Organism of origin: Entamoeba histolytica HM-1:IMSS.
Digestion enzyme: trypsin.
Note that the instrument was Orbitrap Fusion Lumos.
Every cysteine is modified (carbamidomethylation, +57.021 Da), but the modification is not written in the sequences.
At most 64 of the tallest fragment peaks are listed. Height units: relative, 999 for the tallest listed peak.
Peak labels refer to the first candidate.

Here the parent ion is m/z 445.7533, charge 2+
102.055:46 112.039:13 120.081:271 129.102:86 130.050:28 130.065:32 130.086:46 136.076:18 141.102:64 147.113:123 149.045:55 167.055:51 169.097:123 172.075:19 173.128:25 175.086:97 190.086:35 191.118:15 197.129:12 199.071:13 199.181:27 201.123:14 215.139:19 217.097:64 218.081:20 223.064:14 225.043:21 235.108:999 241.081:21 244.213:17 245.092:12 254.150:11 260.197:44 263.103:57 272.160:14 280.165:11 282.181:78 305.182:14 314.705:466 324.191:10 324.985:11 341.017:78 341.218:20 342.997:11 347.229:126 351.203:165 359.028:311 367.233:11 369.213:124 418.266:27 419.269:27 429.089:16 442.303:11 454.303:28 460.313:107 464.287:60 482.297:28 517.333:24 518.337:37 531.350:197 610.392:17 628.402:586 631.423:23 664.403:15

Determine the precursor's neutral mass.
The calculation (m/z − 1.00728) × 2 returns 889.492 Da.

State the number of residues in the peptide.
Its length is 8 residues.

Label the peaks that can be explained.
147.11: y1 +K
260.20: y2 +I
347.23: y3 +S
460.31: y4 +L
531.35: y5 +A
628.40: y6 +P
314.71: y6^2
263.10: b2 +DF
129.10: y1-H2O
130.09: y1-NH3
442.30: y4-H2O
610.39: y6-H2O
245.09: b2-H2O
235.11: a2
141.10: PA-CO internal
169.10: PA internal
173.13: LS-CO internal
201.12: LS internal
254.15: ALS-H2O internal
272.16: ALS internal
282.18: PAL internal
369.21: PALS internal
482.30: PALSI internal
120.08: immonium F

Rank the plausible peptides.
DFPALSIK, 99%

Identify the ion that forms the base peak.
For m/z 235.108, the assignment is a2: the first 2 residues (DF), charge 1+, minus CO.